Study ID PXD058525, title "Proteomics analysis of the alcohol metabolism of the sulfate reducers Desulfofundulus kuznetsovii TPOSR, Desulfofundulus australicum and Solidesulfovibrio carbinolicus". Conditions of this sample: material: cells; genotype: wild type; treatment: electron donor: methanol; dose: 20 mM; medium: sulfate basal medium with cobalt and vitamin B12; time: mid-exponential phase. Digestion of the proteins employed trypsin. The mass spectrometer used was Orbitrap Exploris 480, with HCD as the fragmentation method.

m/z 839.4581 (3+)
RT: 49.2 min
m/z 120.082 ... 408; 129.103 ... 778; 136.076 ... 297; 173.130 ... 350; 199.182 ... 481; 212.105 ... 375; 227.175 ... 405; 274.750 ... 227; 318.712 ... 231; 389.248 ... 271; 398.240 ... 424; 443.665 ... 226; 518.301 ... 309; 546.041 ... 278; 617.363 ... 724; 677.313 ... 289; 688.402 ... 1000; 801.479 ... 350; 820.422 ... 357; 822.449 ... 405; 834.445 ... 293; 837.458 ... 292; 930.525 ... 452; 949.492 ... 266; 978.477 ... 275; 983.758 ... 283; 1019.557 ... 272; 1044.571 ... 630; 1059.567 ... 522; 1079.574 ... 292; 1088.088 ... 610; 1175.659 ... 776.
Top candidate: LLDPPLHEFLPNAEELAVEITR (fairly confident, 90%)
Modified residues: none
Chemical formula: C115H182N28O35
Precursor error: +8.0 ppm
Bonds covered: 10 of 21
Neutral mass: 2515.352 Da
Fragment assignments: 688.402 is y6, 1175.659 is b10, 617.363 is y5, 1044.571 is b9-H2O, 1088.088 is y19++, 1059.567 is y9, 199.182 is a2, 930.525 is y8, 120.082 is immonium F, 227.175 is b2, 212.105 is internal-PN, 801.479 is y7, 518.301 is y4, 1079.574 is y19-NH3++, 389.248 is y3